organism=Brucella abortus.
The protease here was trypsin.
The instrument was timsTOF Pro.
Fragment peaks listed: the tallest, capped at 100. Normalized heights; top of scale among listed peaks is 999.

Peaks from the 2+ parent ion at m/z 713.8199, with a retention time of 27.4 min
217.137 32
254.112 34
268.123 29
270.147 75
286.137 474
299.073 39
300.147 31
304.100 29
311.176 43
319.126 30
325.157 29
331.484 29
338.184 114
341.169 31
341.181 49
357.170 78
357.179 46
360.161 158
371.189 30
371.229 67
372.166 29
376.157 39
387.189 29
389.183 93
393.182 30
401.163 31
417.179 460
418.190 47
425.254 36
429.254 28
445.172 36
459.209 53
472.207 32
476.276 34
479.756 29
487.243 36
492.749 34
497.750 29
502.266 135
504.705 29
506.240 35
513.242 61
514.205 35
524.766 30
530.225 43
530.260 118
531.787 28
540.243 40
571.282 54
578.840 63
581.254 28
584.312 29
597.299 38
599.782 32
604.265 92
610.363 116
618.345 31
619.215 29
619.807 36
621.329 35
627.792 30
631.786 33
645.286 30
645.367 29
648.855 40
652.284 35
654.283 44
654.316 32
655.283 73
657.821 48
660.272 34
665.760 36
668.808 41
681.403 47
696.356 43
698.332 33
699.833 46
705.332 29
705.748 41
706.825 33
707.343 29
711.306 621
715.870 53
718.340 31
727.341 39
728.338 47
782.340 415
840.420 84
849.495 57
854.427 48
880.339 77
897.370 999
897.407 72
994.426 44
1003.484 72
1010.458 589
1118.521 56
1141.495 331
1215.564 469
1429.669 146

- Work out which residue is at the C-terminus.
  The residue is arginine (R).

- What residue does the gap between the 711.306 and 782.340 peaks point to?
  A gap of 71.034 fits alanine (A), residue mass 71.037.

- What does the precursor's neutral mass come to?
  The expression (m/z − 1.00728) × 2 evaluates to 1425.625 Da.

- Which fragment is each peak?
  m/z 338.18: y(2) +YR
m/z 540.24: y(4) +SD
m/z 654.28: y(5) +N
m/z 711.31: y(6) +G
m/z 782.34: y(7) +A
m/z 897.37: y(8) +D
m/z 1010.46: y(9) +I
m/z 1141.50: y(10) +M
m/z 627.79: y(11)^2 +I
m/z 286.14: b(3) +GDI
m/z 417.18: b(4) +M
m/z 530.26: b(5) +I
m/z 645.29: b(6) +D
m/z 880.34: y(8)-NH3
m/z 389.18: a(4)
m/z 502.27: a(5)
m/z 360.16: int. DIM

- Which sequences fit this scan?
  GDIMIDAGNSDYR, 99%

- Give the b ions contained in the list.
  b3, b4, b5 and b6.